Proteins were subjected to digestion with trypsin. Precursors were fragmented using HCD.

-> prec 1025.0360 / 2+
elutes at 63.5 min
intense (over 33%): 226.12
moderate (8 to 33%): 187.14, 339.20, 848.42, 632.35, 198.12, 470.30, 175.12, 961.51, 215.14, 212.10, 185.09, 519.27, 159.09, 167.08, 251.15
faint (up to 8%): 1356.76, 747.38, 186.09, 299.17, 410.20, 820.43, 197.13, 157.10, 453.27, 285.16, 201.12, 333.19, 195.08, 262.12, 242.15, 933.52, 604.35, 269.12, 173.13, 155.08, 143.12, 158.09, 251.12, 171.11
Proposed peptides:
#1 TIDPNGLHLPSYSPSPQLI [60%]
#2 none of these [40%]
Precursor neutral mass: 2048.057 Da
Annotated peaks: 187.14 = a2; 197.13 = b2-H2O; 215.14 = b2; 269.12 = PNG internal; 285.16 = NGL internal; 339.20 = PQL internal; 410.20 = PSPQ internal; 453.27 = y4-NH3; 470.30 = y4; 519.27 = PNGLH internal; 632.35 = PNGLHL internal; 820.43 = a8; 848.42 = b8; 933.52 = a9; 961.51 = b9